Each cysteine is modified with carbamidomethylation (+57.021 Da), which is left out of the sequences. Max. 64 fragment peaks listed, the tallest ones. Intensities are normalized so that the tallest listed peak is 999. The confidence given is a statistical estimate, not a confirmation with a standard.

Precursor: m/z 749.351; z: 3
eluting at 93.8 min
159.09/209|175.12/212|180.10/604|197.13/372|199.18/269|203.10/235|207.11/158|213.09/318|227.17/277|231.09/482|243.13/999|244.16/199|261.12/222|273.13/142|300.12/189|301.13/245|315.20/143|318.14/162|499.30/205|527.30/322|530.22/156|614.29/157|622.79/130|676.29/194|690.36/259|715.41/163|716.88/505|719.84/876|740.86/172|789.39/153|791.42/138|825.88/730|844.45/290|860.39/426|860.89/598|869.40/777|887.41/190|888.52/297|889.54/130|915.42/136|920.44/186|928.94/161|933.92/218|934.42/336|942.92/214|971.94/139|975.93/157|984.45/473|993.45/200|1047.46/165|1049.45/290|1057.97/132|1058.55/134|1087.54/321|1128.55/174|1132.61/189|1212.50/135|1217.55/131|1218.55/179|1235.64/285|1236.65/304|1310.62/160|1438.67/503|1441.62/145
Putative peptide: LLYHYGYRDEQPDSFTEL (confident, 99%)
Mods: none | Calculated monoisotopic mass: 2245.0328 Da | Bonds covered: 10 of 17 | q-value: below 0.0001 | Species: Bacillus atrophaeus | Observed mass: 2245.031 Da | Order not shown by the fragments: Y3-H4, G6-E10, P12-D13
Explained peaks:
- 860.39: y14²⁺
- 227.17: b2 +LL
- 527.30: b4 +YH
- 690.36: b5 +Y
- 1310.62: b10
- 1438.67: b11 +Q
- 719.84: b11²⁺
- 825.88: b13²⁺ +PD
- 869.40: b14²⁺ +S
- 942.92: b15²⁺ +F
- 993.45: b16²⁺ +T
- 1057.97: b17²⁺ +E
- 243.13: y2-H2O
- 1047.46: y9-H2O
- 860.89: b14-NH3²⁺
- 933.92: b15-H2O²⁺
- 934.42: b15-NH3²⁺
- 984.45: b16-H2O²⁺
- 1049.45: b17-NH3²⁺
- 199.18: a2
- 499.30: a4
- 213.09: internal-PD
- 273.13: internal-YH-CO
- 300.12: internal-PDS
- 301.13: internal-YH
Another precursor seems to contribute: SNRGTELECLGWEQEAVLR, 3+, precursor 749.70. Ions: y1 175.12, y6 715.41, y7 844.45, b8 887.41, b11 1217.55

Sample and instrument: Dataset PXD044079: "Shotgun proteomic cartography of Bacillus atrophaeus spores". Source organism: Bacillus atrophaeus ATCC 9372. Sample details: strain: ATCC 9372; material: spores; extract: SDS-PAGE single band, trypsin digest. Protein cleavage by trypsin. MS instrument: Q Exactive HF.